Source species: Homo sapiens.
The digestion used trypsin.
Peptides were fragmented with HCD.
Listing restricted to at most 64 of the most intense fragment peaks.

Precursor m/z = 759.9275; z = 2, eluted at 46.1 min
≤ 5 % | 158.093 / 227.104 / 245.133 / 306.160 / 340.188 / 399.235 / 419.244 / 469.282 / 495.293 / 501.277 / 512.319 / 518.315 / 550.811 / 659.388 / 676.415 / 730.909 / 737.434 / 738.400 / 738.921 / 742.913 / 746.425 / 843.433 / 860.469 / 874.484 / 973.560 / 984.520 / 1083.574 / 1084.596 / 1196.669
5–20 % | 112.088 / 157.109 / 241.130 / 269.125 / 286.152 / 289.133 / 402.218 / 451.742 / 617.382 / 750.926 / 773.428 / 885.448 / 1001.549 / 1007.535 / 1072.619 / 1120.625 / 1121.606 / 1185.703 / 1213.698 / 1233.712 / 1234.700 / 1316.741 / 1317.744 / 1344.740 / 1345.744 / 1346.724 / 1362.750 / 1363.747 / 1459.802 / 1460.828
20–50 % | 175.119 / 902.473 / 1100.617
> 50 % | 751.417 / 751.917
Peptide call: RELLFNEVVIMR 0.99
Formula: C68H115N19O18S | Monoisotopic mass: 1517.8388 Da | Mass error: +1.1 ppm | Neutral mass: 1517.840 Da
Peaks accounted for: 112.088 is immonium R-NH3, 157.109 is y1-H2O, 158.093 is y1-NH3, 175.119 is y1, 245.133 is internal-IM, 269.125 is b2-NH3, 286.152 is b2, 289.133 is y2-NH3, 306.160 is y2, 399.235 is b3, 402.218 is y3-NH3, 419.244 is y3, 451.742 is b7++, 495.293 is b4-NH3, 501.277 is b8++, 512.319 is b4, 518.315 is y4, 550.811 is b9++, 617.382 is y5, 659.388 is b5, 746.425 is y6, 750.926 is parent-H2O++, 751.417 is parent-NH3++, 751.917 is parent-NH3++ M+1, 773.428 is b6, 843.433 is y7-NH3, 860.469 is y7, 874.484 is a7, 885.448 is b7-NH3, 902.473 is b7, 984.520 is b8-NH3, 1001.549 is b8, 1007.535 is y8, 1072.619 is a9, 1083.574 is b9-NH3, 1100.617 is b9, 1120.625 is y9, 1185.703 is a10, 1196.669 is b10-NH3, 1213.698 is b10, 1233.712 is y10, 1316.741 is a11, 1317.744 is a11 M+1, 1344.740 is b11, 1345.744 is b11 M+1, 1362.750 is y11, 1363.747 is y11 M+1